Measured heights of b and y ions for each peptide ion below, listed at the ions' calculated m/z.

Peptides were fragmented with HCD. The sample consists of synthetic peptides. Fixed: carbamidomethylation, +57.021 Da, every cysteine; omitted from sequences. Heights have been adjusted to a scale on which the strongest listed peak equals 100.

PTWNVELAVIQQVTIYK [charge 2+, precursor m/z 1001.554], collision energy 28
310.176	40 "y2"
385.187	20 "b3"
423.260	20 "y3"
499.230	50 "b4"
598.298	80 "b5"
727.341	40 "b6"
751.435	20 "y6"
840.425	30 "b7"
879.493	50 "y7"
911.462	40 "b8"
992.578	100 "y8"
1010.531	30 "b9"
1091.646	60 "y9"
1123.615	20 "b10"
1162.683	90 "y10"
1275.767	50 "y11"
1404.810	80 "y12"
1503.878	20 "y13"

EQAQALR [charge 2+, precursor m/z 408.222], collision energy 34
175.119	60 "y1"
258.108	3 "b2"
288.203	25 "y2"
359.240	57 "y3"
487.299	38 "y4"
558.336	100 "y5"
686.394	4 "y6"

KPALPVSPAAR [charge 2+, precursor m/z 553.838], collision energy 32
175.119	4 "y1"
226.155	8 "b2"
297.192	4 "b3"
349.203	6 "y7^2"
405.745	4 "y8^2"
410.276	23 "b4"
414.246	3 "y4"
489.790	7 "y10^2"
501.278	4 "y5"
600.346	4 "y6"
697.399	100 "y7"
810.483	15 "y8"
881.520	20 "y9"
978.573	29 "y10"

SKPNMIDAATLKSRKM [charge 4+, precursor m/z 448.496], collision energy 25
150.058	1 "y1"
214.119	1 "b4^2"
216.134	3 "b2"
279.639	1 "b5^2"
374.210	2 "y10^3"
411.904	1 "y11^3"
427.230	7 "b4"
432.260	4 "y7^2"
467.779	6 "y8^2"
503.297	13 "y9^2"
521.286	2 "y4"
525.950	6 "y14^3"
558.270	26 "b5"
560.811	100 "y10^2"
617.353	19 "y11^2"
649.381	3 "y5"
762.465	1 "y6"
863.513	1 "y7"

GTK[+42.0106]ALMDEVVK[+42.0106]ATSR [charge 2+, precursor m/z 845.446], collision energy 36
175.119	13 "y1"
262.151	9 "y2"
329.182	39 "b3"
363.199	13 "y3"
400.219	28 "b4"
434.236	27 "y4"
513.303	3 "b5"
604.341	30 "y5"
703.410	34 "y6"
802.478	28 "y7"
931.521	43 "y8"
1046.548	70 "y9"
1177.588	100 "y10"
1290.672	66 "y11"
1361.709	48 "y12"

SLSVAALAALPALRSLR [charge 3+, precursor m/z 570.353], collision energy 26
201.123	16 "b2"
288.155	7 "b3"
387.224	2 "b4"
406.759	3 "y7^2"
458.261	2 "b5"
463.301	4 "y8^2"
498.819	14 "y9^2"
529.298	1 "b6"
534.338	30 "y10^2"
590.880	26 "y11^2"
626.398	45 "y12^2"
661.917	79 "y13^2"
711.451	21 "y14^2"
754.967	100 "y15^2"